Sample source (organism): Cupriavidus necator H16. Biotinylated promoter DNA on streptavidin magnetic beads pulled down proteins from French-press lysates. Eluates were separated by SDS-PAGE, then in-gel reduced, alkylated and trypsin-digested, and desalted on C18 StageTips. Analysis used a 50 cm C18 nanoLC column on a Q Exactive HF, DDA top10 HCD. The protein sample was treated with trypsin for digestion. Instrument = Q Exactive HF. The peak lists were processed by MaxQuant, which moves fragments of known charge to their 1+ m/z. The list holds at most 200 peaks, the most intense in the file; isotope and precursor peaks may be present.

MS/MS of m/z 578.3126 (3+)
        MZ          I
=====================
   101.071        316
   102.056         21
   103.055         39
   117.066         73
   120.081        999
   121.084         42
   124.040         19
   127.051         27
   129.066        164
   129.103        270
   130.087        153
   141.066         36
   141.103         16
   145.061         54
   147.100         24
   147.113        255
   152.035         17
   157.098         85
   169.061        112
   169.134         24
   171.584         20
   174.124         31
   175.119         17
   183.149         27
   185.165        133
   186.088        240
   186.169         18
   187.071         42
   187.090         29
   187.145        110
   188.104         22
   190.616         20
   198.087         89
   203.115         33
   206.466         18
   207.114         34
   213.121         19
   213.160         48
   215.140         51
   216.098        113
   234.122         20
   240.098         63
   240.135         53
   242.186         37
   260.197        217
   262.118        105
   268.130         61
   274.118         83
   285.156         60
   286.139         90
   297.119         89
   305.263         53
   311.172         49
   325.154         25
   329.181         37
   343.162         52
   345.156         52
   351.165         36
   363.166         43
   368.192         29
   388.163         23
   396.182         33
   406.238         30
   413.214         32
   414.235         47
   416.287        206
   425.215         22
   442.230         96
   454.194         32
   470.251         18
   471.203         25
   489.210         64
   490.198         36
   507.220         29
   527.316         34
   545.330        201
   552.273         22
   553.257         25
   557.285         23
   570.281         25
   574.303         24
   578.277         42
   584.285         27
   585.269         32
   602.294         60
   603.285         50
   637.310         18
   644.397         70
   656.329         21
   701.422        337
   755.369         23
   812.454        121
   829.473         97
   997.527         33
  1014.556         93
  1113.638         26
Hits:
1) GSFNTIVGQQGVEGVIK [99%]
Modified residues: none | Molecular formula: C76H125N21O25 | Monoisotopic mass: 1731.9155 Da | Intensity explained: 79% | Bonds covered: 10 of 16 | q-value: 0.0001 | Organism: Cupriavidus necator | Order not shown by the fragments: G1-S2, F3-T5, I6-V7, G8-Q9, G14-V15
Annotation: imm Q (101.071) | imm E (102.056) | a2 (117.066) | imm F (120.081) | imm F+i (121.084) | b2-H2O (127.051) | y1-H2O (129.103) | y1-NH3 (130.087) | b2 (145.061) | y1 (147.113) | internal VG (157.098) | internal EG-H2O (169.061) | internal IV-CO (185.165) | internal GQ (186.088) | internal IV-CO+i (186.169) | internal EG (187.071) | internal GQ+i (187.090) | internal TI-CO (187.145) | internal NT-CO (188.104) | internal NT-H2O (198.087) | internal IV (213.160) | internal TI (215.140) | internal NT (216.098) | internal FN-CO (234.122) | y2-H2O (242.186) | y2 (260.197) | internal FN (262.118) | internal GVE-H2O (268.130) | b3-H2O (274.118) | internal VGQ (285.156) | internal GVE (286.139) | internal NTI-H2O (311.172) | internal NTI (329.181) | internal GVEG (343.162) | internal FNT-H2O (345.156) | internal FNT (363.166) | b4-H2O (388.163) | y8-H2O(2+) (406.238) | internal VGQQ (413.214) | y4 (416.287) | b5-H2O (489.210) | b5-NH3 (490.198) | b5 (507.220) | y5-H2O (527.316) | y5 (545.330) | b6-H2O (602.294) | y6 (644.397) | y7 (701.422) | y8-NH3 (812.454) | y8 (829.473) | y10-NH3 (997.527) | y10 (1014.556)